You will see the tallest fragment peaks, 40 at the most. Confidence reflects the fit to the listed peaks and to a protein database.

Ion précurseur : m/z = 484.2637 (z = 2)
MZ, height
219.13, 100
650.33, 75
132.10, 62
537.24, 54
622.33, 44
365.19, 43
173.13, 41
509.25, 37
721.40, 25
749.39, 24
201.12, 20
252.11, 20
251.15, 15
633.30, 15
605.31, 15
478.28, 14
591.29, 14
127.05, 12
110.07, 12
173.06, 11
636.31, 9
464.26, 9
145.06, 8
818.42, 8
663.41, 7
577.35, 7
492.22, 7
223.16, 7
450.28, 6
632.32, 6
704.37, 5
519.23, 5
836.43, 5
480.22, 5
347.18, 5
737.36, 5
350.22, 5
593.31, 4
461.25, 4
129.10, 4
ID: GDLNHLVSL, very high
Modified residues: none | Calculated mass: 966.5134 Da | Matched intensity: 81% | Bonds covered: 5 of 8 | Order taken from the database: G1-D2, L3-H5
Peak assignments: H immonium (110.07), y(1) (132.10), a(2) (145.06), b(2) (173.06), y(2)-H2O (201.12), y(2) (219.13), internal HL-CO (223.16), internal HL (251.15), internal NH (252.11), internal HLV (350.22), internal LNH (365.19), internal NHLV (464.26), internal LNHL (478.28), internal DLNH (480.22), a(5) (509.25), b(5)-H2O (519.23), b(5) (537.24), a(6) (622.33), b(6)-H2O (632.32), b(6)-NH3 (633.30), b(6) (650.33), a(7) (721.40), b(7) (749.39), b(8)-H2O (818.42), b(8) (836.43)

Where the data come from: In terms of species, the sample is from Caenorhabditis elegans. The sample: strain: syp-4::ha(ie29); gfp::cosa-1(meIs8); genotype: HA-tagged SYP-4, GFP-tagged COSA-1; material: meiotic nuclei from germline; time: young adult (48 hours after L1); medium: peptone-enriched nematode growth medium with E. coli OP50; treatment: bait: anti-HA antibody (SYP-4::HA); extract: anti-HA immunoprecipitation, in-gel digestion. The proteins were cleaved with chymotrypsin.